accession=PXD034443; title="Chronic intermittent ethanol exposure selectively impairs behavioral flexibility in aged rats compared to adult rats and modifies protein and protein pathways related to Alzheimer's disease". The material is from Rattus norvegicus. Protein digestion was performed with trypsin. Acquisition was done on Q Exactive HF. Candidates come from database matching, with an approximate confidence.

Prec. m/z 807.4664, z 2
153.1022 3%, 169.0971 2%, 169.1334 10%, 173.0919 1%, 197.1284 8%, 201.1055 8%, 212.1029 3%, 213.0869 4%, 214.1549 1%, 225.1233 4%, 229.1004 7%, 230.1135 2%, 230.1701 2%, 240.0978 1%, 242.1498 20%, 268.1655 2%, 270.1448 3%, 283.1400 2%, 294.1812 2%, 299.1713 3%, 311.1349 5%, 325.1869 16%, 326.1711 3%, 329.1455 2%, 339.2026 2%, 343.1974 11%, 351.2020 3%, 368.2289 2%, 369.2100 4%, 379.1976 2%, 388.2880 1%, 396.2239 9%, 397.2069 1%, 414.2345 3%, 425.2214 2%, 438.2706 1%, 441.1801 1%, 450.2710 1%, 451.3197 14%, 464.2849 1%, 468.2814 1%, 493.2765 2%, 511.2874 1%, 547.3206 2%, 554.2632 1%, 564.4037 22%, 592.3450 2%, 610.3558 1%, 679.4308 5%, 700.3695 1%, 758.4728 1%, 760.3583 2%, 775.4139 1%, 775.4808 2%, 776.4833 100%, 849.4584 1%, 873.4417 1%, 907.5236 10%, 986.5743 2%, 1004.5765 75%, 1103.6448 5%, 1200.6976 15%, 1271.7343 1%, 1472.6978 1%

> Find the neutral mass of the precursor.
Applying (m/z − 1.00728) × 2 yields 1612.918 Da.

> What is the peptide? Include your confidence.
LQTAPVPMPDLK[+304.2071] [firm, 99%]

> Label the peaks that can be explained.
169.0971 [AP internal]; 169.1334 [PV-CO internal]; 173.0919 [TA internal]; 197.1284 [PV internal]; 201.1055 [PM-CO internal]; 212.1029 [QT-H2O internal]; 213.0869 [PD internal]; 214.1549 [a2]; 225.1233 [b2-NH3]; 229.1004 [PM internal]; 230.1135 [QT internal]; 242.1498 [b2]; 268.1655 [APV internal]; 270.1448 [TAP internal]; 294.1812 [PVP internal]; 325.1869 [b3-H2O]; 326.1711 [b3-NH3]; 343.1974 [b3]; 369.2100 [TAPV internal]; 396.2239 [b4-H2O]; 397.2069 [b4-NH3]; 414.2345 [b4]; 425.2214 [PVPM internal]; 441.1801 [PMPD internal]; 451.3197 [y1]; 493.2765 [b5-H2O]; 511.2874 [b5]; 554.2632 [PMPDL internal]; 564.4037 [y2]; 592.3450 [b6-H2O]; 610.3558 [b6]; 679.4308 [y3]; 758.4728 [y4-H2O]; 776.4833 [y4]; 907.5236 [y5]; 986.5743 [y6-H2O]; 1004.5765 [y6]; 1103.6448 [y7]; 1200.6976 [y8]; 1271.7343 [y9]

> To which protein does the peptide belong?
Microtubule-associated protein tau (Mapt, P19332), residues 554 to 565; the same sequence is also encoded elsewhere (other genes: 1).